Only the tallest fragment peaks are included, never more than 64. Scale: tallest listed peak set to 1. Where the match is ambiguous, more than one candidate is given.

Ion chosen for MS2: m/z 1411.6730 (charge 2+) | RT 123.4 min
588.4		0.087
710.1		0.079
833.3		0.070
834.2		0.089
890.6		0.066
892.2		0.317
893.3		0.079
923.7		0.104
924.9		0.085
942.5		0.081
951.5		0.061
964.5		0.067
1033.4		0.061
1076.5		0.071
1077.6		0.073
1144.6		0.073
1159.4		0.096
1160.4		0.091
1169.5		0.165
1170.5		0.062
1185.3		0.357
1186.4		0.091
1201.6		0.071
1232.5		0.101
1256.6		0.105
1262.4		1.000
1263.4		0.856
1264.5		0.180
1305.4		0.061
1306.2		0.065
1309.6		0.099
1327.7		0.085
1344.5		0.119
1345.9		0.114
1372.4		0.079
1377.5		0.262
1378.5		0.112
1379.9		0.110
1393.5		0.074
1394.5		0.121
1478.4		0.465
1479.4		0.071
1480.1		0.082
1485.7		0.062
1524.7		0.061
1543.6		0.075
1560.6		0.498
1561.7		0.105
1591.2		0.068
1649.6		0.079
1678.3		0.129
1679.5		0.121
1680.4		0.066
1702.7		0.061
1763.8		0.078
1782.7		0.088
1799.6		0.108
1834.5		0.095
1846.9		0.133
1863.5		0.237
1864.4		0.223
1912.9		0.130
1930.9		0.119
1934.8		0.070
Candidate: IVGSQPLTYGQSITDPC(cam)LGWEDTER
Estimated confidence: 0.90
Other candidates: -
Chemical formula: C122H188N32O43S
Monoisotopic mass: 2821.3229 Da
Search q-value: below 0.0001
Order not fixed by the main ion series: I1-V2, G3-Q5, P6-Y9, G10-Q11, S12-I13, P16-L18, G19-R25
Peak identities:
892.2 y7
1262.4 y10
1377.5 y11
1478.4 y12
1863.5 y16
1169.5 y20(2+)
1305.4 y23(2+)
1144.6 b11
1344.5 b13
1560.6 b15
1543.6 b15-17
1799.6 b17-18
893.3 y7 iso1
1263.4 y10 iso1
1378.5 y11 iso1
1479.4 y12 iso1
1561.7 b15 iso1
1864.4 y16 iso1

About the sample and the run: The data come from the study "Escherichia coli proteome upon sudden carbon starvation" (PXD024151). The sample originates from Escherichia coli. The sample: material: cells. Protease: trypsin. Recorded with CID fragmentation (instrument: LTQ Orbitrap Elite). Fragment tolerance: 0.5 m/z.